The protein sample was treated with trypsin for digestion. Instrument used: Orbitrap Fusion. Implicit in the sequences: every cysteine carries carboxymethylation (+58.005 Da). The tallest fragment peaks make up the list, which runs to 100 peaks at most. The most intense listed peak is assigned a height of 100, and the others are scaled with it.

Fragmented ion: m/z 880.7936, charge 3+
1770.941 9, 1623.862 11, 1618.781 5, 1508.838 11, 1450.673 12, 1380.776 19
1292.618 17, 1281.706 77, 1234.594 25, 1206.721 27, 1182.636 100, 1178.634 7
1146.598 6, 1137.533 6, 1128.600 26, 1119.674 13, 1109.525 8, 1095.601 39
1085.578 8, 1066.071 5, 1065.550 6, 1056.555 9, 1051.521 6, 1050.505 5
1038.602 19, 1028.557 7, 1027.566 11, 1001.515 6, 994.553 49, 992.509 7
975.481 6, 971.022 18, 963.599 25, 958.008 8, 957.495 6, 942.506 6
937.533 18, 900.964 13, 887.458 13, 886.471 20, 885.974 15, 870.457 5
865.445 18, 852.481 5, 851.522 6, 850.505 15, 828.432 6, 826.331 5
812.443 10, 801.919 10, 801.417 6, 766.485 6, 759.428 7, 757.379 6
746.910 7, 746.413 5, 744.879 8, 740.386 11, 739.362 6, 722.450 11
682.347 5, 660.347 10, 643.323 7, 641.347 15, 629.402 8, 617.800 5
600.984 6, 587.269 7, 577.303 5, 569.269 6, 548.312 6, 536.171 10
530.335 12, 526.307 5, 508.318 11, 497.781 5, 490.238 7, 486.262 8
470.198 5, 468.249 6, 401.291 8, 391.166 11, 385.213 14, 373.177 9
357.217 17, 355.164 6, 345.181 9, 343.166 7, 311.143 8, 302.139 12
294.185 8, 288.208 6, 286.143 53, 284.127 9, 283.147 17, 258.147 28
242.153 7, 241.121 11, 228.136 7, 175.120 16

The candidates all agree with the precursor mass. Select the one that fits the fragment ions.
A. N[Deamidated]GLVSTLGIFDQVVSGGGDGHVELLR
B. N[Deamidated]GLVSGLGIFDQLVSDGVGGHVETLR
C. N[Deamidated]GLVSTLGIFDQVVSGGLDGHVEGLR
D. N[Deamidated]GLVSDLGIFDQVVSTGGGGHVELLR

D.

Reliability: 0.98
Explained peaks: 175.120 y1, 228.136 internal QV, 258.147 a3, 284.127 internal VSD-H2O, 286.143 b3, 288.208 y2, 302.139 internal VSD, 343.166 internal DQV, 345.181 internal VSTG, 357.217 a4, 373.177 internal SDLG, 385.213 b4, 391.166 internal FDQ, 401.291 y3, 490.238 internal FDQV, 497.781 y10++, 530.335 y4, 548.312 y11++, 569.269 b6-H2O, 587.269 b6, 629.402 y5, 641.347 y13++, 682.347 b7-H2O, 739.362 b8-H2O, 746.413 y15-NH3++, 746.910 y15-NH3++ isotope, 757.379 b8, 812.443 y16++, 870.457 b9, 885.974 y17++, 886.471 y17++ isotope, 937.533 y9, 942.506 y18++, 971.022 y19++, 994.553 y10, 1027.566 y20++, 1095.601 y11, 1128.600 y22++, 1182.636 y12, 1281.706 y13, 1380.776 y14, 1508.838 y15, 1623.862 y16, 1770.941 y17